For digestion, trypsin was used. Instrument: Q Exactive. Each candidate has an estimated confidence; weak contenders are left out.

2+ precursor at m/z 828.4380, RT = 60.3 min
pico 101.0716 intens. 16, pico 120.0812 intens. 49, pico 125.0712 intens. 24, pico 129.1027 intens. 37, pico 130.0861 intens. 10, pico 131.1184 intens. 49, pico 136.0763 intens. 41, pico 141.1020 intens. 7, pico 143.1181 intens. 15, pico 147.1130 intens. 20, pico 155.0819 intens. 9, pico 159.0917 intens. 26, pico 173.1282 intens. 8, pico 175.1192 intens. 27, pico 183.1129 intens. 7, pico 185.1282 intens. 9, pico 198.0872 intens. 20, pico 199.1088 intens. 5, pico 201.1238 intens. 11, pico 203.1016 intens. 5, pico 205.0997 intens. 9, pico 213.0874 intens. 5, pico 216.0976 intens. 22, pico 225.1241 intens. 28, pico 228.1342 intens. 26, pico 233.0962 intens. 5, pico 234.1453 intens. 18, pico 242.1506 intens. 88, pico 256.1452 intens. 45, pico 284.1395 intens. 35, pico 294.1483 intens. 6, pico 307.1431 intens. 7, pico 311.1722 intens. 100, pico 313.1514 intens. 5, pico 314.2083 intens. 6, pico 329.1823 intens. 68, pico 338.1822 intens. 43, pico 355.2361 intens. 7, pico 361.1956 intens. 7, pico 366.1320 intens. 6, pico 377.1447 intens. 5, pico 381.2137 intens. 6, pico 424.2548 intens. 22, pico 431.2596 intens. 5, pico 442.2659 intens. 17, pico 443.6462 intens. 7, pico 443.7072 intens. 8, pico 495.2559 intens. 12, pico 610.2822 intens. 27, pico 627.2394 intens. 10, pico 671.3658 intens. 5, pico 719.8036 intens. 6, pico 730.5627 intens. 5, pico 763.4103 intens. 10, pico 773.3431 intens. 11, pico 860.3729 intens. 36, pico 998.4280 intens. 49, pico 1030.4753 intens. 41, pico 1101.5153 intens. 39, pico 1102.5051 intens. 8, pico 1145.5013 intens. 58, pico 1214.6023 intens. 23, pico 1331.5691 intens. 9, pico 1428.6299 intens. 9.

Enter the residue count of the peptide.
Residues: 15.

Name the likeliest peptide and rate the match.
IQSIIAGISYDNFSK
Conf.: 99%

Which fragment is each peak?
y1 = 147.1130, y2 = 234.1453, y3 = 381.2137, y4 = 495.2559, y5 = 610.2822, y6 = 773.3431, y7 = 860.3729, y9 = 1030.4753, y10 = 1101.5153, y11 = 1214.6023, b2 = 242.1506, b3 = 329.1823, b4 = 442.2659, y1-H2O = 129.1027, y1-NH3 = 130.0861, b2-NH3 = 225.1241, b3-H2O = 311.1722, b4-H2O = 424.2548, internal-SI-CO = 173.1282, internal-SI-H2O = 183.1129, internal-IA = 185.1282, internal-QS-H2O = 198.0872, internal-SI = 201.1238, internal-QS = 216.0976, internal-SII = 314.2083, internal-IIAG = 355.2361, internal-SYD = 366.1320, internal-DNF = 377.1447, Q immonium = 101.0716, F immonium = 120.0812, Y immonium = 136.0763